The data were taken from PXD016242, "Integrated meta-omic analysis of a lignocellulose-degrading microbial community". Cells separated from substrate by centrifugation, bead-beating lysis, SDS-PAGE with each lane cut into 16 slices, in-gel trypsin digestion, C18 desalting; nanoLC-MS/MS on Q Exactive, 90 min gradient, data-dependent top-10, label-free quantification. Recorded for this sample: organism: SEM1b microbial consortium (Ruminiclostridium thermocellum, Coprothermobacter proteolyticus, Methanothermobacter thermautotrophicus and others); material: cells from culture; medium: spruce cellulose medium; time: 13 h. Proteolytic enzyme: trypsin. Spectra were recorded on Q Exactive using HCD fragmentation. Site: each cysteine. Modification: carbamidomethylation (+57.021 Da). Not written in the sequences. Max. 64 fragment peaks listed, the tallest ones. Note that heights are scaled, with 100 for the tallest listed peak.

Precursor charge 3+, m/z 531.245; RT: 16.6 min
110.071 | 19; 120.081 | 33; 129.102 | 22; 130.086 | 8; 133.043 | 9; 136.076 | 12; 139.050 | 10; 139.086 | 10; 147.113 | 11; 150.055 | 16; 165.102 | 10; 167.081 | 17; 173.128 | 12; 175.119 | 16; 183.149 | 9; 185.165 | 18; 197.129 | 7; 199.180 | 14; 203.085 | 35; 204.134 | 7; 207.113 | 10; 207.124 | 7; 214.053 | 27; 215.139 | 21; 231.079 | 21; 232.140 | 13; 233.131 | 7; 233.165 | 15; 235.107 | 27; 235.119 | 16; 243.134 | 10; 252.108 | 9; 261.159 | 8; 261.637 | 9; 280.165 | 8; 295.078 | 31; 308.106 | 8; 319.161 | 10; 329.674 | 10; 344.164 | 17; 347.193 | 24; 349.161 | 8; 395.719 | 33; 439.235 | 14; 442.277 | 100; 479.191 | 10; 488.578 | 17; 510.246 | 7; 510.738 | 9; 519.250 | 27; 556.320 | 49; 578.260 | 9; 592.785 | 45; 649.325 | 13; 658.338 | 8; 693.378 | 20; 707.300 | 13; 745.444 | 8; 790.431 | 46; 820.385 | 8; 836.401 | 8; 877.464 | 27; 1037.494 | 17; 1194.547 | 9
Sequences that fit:
#1 M[+15.9949]M[+15.9949]IFCSPHNPIGR | firm
PTMs: oxidation on M1 and oxidation on M2 | Molecular formula: C67H106N20O19S3 | Bonds covered: 10 of 12 | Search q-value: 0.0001 | Protein's organism: Acetivibrio thermocellus | Observed mass: 1590.713 Da
Ion assignments: 110.071 H immonium | 120.081 F immonium | 133.043 C(cam) immonium | 175.119 y1+ | 207.124 int(PH-CO) | 231.079 b2-CH4SO+ | 232.140 y2+ | 233.165 int(IF-CO) | 235.119 int(PH) | 252.108 int(HN) | 261.159 int(IF) | 295.078 b2+ | 308.106 int(FC) | 344.164 b3-CH4SO+ | 347.193 y6++ | 349.161 int(PHN) | 395.719 y7++ | 439.235 y8++ | 442.277 y4+ | 510.246 y9-H2O++ | 510.738 y9-NH3++ | 519.250 y9++ | 556.320 y5+ | 592.785 y10++ | 649.325 y11++ | 693.378 y6+ | 790.431 y7+ | 877.464 y8+ | 1037.494 y9+